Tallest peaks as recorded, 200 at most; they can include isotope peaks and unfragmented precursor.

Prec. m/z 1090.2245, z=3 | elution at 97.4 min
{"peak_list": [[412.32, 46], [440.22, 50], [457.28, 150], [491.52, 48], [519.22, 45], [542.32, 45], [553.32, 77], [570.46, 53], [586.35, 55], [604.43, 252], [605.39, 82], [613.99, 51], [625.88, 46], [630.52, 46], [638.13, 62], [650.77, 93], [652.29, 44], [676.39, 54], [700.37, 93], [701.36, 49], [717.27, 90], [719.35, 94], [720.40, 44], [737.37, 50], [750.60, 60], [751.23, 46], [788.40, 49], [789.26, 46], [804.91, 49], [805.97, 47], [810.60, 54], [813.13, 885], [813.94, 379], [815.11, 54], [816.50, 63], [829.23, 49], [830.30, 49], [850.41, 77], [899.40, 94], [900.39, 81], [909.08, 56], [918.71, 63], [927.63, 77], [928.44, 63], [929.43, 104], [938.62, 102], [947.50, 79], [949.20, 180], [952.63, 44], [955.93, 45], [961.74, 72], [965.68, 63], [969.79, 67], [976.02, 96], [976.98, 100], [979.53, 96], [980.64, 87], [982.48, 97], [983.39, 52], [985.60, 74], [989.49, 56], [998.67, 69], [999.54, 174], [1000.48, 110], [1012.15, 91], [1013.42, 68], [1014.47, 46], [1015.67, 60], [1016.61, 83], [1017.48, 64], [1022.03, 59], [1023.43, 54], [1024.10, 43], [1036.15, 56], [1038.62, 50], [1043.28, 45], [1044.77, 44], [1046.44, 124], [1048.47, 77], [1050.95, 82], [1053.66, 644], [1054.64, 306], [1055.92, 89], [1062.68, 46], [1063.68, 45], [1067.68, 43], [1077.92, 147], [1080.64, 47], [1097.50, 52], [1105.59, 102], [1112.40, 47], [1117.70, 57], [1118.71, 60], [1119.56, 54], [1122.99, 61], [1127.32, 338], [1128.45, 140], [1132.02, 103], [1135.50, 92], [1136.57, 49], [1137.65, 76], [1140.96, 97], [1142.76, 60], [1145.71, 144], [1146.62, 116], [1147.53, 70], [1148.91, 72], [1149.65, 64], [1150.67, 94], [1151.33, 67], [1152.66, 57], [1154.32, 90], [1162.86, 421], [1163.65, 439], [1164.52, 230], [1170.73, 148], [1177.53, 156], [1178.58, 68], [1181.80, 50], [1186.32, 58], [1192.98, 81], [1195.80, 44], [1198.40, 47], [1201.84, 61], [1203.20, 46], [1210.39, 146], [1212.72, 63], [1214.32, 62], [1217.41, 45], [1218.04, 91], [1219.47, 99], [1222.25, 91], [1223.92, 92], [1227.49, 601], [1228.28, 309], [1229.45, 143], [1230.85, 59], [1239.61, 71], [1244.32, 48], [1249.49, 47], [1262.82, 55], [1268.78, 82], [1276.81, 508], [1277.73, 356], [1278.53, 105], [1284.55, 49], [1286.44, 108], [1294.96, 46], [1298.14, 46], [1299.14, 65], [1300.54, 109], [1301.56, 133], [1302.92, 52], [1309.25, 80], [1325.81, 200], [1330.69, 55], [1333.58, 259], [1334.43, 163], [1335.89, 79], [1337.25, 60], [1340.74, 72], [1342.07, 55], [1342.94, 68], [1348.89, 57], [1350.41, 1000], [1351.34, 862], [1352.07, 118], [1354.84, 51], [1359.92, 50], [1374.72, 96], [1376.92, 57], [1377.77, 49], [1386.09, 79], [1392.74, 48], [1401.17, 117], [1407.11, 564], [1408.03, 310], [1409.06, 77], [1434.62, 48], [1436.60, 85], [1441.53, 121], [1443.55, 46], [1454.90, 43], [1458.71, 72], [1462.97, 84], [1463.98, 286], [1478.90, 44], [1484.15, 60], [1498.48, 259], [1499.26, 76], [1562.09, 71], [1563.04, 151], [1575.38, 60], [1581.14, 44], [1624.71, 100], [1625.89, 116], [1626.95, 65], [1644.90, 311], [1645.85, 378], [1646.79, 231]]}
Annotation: 604.43 -> y5+, 719.35 -> y6+, 850.41 -> y7+, 979.53 -> y8+, 1300.54 -> y11+, 1624.71 -> y14+, 813.13 -> y14++, 1127.32 -> y19++, 1162.86 -> y20++, 1227.49 -> y21++, 1276.81 -> y22++, 1350.41 -> y23++, 1407.11 -> y24++, 457.28 -> b5+, 570.46 -> b6+, 717.27 -> b7+, 816.50 -> b8+, 1016.61 -> b10+, 1644.90 -> b15+, 1210.39 -> b22++, 1333.58 -> b24++, 1441.53 -> b26++, 700.37 -> b7-NH3+, 976.02 -> y25+++ or b18-H2O++, 999.54 -> b10-NH3+ or y26+++, 1053.66 -> y18++ or b19++, 1163.65 -> y10+ or b11+, 605.39 -> y5+ isotope, 720.40 -> y6+ isotope, 1017.48 -> b10+ isotope, 1625.89 -> y14+ isotope, 1645.85 -> b15+ isotope
Rank 1: SNAALLFVEAFPIRDPNLHAIEMDSEIQK
Confidence: 0.99
Mods: none | Theoretical neutral mass: 3267.6598 Da | Intensity explained: 36% | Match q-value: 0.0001 | Protein match: Condensin-2 complex subunit G2 (NCAPG2, Q86XI2) | Location: 348-376 | Stretches of unproven order: S1-L5, F11-D15, P16-L18, H19-I21, S25-E26, I27-K29

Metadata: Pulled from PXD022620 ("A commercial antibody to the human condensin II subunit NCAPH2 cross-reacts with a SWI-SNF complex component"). Sample species: Homo sapiens. Sample conditions: extract: on-bead tryptic digest of immunoprecipitate; method: Orbitrap Fusion Lumos, 50 cm C18 column. Digestion of the proteins employed trypsin. Precursors were fragmented using CID. Expect fragment mass errors of up to 0.5 m/z.